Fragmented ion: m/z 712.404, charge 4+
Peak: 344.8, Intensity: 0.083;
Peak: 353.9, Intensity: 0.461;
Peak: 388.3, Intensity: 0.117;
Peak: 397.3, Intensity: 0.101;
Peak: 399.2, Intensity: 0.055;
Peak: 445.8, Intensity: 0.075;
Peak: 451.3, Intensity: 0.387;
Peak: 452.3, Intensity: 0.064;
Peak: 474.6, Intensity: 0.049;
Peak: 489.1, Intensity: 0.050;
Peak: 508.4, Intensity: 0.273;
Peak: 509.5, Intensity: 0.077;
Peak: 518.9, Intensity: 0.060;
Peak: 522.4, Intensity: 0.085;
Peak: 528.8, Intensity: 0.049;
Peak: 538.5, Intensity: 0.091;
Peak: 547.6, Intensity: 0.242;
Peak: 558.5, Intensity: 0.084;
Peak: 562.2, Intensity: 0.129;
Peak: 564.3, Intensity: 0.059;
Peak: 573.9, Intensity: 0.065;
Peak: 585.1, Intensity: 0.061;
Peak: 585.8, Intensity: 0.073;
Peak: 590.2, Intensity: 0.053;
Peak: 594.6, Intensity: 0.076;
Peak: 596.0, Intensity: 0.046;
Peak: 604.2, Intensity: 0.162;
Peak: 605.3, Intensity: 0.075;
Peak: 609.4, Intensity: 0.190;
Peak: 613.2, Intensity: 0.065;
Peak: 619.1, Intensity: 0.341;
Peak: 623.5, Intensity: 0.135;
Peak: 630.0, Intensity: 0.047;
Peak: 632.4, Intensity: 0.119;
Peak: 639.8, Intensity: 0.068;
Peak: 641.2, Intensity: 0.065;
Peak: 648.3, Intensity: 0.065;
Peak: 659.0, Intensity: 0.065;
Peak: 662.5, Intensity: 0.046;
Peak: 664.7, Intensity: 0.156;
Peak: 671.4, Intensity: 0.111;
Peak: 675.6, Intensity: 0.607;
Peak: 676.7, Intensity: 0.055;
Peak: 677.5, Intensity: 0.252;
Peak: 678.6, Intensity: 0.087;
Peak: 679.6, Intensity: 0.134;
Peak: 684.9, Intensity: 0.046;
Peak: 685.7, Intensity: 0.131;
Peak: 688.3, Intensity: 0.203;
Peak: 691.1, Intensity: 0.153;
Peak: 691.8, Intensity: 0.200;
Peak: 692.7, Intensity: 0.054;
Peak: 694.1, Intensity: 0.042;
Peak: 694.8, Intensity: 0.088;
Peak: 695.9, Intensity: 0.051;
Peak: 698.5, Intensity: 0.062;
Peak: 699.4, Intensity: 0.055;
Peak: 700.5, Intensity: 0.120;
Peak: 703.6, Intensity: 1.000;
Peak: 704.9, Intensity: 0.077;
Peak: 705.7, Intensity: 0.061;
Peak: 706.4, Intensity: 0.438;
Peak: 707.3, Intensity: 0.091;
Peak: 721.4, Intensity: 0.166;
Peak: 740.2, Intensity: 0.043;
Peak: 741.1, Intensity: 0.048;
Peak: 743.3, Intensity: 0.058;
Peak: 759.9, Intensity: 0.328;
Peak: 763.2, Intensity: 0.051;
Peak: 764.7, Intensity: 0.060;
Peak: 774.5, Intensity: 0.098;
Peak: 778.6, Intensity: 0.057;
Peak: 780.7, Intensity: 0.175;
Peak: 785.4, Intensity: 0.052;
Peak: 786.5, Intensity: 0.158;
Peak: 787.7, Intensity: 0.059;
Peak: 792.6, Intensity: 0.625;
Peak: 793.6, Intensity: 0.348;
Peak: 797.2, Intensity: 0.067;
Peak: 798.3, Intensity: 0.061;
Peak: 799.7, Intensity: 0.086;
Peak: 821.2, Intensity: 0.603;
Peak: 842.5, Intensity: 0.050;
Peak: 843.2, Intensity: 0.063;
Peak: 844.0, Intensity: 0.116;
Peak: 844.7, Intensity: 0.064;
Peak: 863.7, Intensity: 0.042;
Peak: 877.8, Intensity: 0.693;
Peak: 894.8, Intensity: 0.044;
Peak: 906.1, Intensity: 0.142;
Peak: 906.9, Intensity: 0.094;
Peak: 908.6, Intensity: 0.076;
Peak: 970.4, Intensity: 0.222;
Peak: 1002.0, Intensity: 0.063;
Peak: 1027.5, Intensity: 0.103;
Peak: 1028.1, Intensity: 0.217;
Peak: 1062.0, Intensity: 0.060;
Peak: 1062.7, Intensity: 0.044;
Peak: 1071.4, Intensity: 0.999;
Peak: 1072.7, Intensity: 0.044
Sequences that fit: {"[TMTpro]-LIHEPSAALLAYGIGQDSPTGK[TMTpro]": "high, 99%"}
Modifications: a TMTpro tag on the N-terminus and a TMTpro tag on K22 | Molecular formula: C116[13C]14H210N28[15N]4O38 | Calculated monoisotopic mass: 2845.5835 Da | Bond coverage: 12 of 21 | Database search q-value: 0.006 | Species: Homo sapiens | Precursor neutral mass: 2845.587 Da | Stretches of unproven order: L1-L9, A11-Y12
Ions assigned: b(18)^2 = 1071.4, b(14)^2 = 877.8, b(12)^2 = 792.6, b(10)^2 = 675.6, b(13)^2 = 821.2, y(4)^2 = 353.9, y(4) = 706.4, y(1) = 451.3, b(9)^2 = 619.1, y(2) = 508.4, b(16)^2 = 970.4, y(3) = 609.4, b(15)^2 = 906.1, y(10)^2 = 632.4, b(17)^2 = 1027.5, y(4) 13C = 707.3, y(2) 13C = 509.5, y(6) = 908.6, y(1) 13C = 452.3

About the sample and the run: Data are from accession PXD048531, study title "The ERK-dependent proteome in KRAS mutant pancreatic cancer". Sampled organism(s): Homo sapiens. Recorded for this sample: material: cultured cells; health: pancreatic ductal adenocarcinoma (KRAS mutant); extract: total peptides (global proteome); multiplexed conditions: SCH772984 1 uM vs vehicle (DMSO), 1 h and 24 h; fraction: 15. Protease used: trypsin. Acquisition: CID on Orbitrap Fusion Lumos. Fragment masses are of low resolution, good to about 0.5 m/z.